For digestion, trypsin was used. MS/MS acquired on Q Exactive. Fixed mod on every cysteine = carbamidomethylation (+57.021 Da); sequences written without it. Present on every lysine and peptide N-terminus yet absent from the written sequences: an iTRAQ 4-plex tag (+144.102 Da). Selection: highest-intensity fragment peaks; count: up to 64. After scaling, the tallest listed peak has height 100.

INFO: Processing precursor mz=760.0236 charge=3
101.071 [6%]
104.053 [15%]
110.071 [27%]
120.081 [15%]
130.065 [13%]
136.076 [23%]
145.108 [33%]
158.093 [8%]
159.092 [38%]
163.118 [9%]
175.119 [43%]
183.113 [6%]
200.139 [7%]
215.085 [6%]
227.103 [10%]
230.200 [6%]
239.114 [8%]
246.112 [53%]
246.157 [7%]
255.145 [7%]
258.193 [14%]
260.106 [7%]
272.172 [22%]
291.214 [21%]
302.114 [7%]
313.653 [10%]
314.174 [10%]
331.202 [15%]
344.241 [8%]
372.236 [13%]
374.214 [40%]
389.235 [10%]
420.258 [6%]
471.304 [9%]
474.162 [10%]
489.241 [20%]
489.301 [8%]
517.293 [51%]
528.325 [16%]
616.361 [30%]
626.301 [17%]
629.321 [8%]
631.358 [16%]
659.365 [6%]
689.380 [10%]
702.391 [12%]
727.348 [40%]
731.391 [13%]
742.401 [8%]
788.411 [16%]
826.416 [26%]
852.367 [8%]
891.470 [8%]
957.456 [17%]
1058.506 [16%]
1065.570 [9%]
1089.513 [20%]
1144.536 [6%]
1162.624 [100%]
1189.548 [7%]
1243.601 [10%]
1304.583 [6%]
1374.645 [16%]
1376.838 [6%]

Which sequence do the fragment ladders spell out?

The precursor has m/z 760.0236 and charge 3+, which gives a neutral mass of 2277.049 Da.

y-ion series, C-terminus onward, starting at 19.018 (water plus a proton):
y1 175.119: +156.101 = R
y2 246.157: +71.038 = A
y3 374.214: +128.057 = Q
y4 489.241: +115.027 = D
y5 626.301: +137.060 = H
y6 727.348: +101.047 = T
y7 826.416: +99.068 = V
y8 957.456: +131.040 = M
y9 1058.506: +101.050 = T
y10 1189.548: +131.042 = M
y11 1304.583: +115.035 = D
Final y -> MH+: 973.47 = unidentified residues

Series: b; read from: N-terminus; start: a proton (1.007):
b1 258.193: +257.186 = L/I with the terminal +144.10
b2 389.235: +131.042 = M
b3 517.293: +128.058 = Q
b4 616.361: +99.068 = V
b5 731.391: +115.030 = a gap consistent with D
b6 788.411: +57.020 = G
b8 1089.513: +301.102 = tentatively D + W, order unknown

b 788.411 plus y 1304.583 differs from the neutral mass plus two protons by 186.07 = W

What the steps support is LMQV(115.030 Da)GWDMTMVTHDQAR; they leave the rest open. Any L could be I.

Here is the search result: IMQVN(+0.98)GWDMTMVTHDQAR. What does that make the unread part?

115.030: N(+0.98), 115.027 by calculation
The peptide's calculated mass is 2277.046 Da.

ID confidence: almost certain, 99%
Peaks accounted for: immonium Q (101.071), immonium M (104.053), immonium H (110.071), tag ion (145.108), y1-NH3 (158.093), immonium W (159.092), y1 (175.119), a1 (230.200), int. TH (239.114), y2 (246.157), b1 (258.193), int. MQ (260.106), int. WD (302.114), y5^2+ (313.653), y3 (374.214), b2 (389.235), int. N(+0.98)GWD (474.162), y4 (489.241), a3 (489.301), b3 (517.293), b4 (616.361), y5 (626.301), y6 (727.348), b5 (731.391), b6 (788.411), y7 (826.416), y8 (957.456), y9 (1058.506), b8 (1089.513), y10 (1189.548), y11 (1304.583)